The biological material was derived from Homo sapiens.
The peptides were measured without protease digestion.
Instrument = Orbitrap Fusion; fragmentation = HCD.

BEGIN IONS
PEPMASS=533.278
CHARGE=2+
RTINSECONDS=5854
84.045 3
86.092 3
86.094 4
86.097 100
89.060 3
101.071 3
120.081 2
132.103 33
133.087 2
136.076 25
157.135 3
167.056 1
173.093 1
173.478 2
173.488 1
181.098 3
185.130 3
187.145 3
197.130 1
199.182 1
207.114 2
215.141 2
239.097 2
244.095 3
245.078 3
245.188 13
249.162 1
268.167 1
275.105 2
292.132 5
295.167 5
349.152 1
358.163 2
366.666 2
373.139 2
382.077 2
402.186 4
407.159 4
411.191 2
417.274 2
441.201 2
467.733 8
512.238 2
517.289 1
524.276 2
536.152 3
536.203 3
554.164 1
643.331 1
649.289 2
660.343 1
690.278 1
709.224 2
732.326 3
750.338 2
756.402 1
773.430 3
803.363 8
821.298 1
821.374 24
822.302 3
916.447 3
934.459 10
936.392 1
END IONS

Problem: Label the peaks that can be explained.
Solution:
mz,ion
132.103,y1
245.188,y2
417.274,y4
292.132,b2
407.159,b3
536.203,b4
649.289,b5
750.338,b6
821.374,b7
934.459,b8
275.105,b2-17
732.326,b6-18
803.363,b7-18
916.447,b8-18
524.276,precursor-18(2+)
157.135,int AL-28
173.093,int TA
185.130,int AL
187.145,int LT-28
197.130,int LT-18
215.141,int LT
244.095,int QD
245.078,int DE
358.163,int DEL
373.139,int QDE
84.045,Imm-E-18
86.097,Imm-L/I
101.071,Imm-Q
136.076,Imm-Y

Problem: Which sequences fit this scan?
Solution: {"YQDELTALL": "99%"}

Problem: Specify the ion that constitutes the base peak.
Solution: The m/z 86.097 peak is Imm-L/I, meaning the immonium ion of leucine or isoleucine.

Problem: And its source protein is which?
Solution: LIM domain-containing protein ajuba (AJUBA, Q96IF1), residues 276 to 284.

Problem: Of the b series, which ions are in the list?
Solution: b2, b3, b4, b5, b6, b7 and b8.

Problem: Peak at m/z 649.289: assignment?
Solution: Identity of m/z 649.289: b5 - the first 5 residues (YQDEL), charge 1+.